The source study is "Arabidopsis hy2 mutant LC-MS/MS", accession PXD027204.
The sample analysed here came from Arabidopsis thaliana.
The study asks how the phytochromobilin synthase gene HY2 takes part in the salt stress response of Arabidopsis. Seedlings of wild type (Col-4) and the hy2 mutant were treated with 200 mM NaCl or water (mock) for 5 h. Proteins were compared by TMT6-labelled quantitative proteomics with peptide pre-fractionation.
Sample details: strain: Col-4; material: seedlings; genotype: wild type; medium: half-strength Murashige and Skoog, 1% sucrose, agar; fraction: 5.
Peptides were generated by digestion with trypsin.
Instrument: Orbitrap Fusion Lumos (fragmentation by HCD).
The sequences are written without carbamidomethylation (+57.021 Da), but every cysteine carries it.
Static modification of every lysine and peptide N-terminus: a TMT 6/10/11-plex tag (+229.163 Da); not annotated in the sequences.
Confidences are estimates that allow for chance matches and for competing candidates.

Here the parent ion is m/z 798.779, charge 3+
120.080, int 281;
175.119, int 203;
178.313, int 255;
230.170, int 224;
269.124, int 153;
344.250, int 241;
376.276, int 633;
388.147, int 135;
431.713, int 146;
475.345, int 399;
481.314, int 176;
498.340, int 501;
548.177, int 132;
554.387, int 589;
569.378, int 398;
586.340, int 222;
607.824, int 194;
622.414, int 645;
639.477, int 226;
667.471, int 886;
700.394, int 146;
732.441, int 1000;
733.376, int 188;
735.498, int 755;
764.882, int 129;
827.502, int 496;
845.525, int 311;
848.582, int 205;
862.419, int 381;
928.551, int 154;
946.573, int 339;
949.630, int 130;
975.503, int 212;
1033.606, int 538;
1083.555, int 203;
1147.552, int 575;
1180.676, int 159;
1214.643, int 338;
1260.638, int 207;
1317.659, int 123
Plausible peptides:
* DQIM(+15.99)ELGDIGQTIIFVK (probable, 90%)
PTMs: oxidation on M4
Theoretical neutral mass: 2393.3282 Da
Share of listed intensity explained: 41%
Bonds covered: 13 of 16
Neutral mass: 2393.315 Da
Identified fragments: 120.080 [immonium F], 230.170 [cleaved tag], 376.276 [y1], 475.345 [y2], 586.340 [b3], 622.414 [y3], 733.376 [b4], 735.498 [y4], 848.582 [y5], 862.419 [b5], 949.630 [y6], 975.503 [b6], 1083.555 [b8-CH4SO], 1147.552 [b8], 1260.638 [b9], 1317.659 [b10]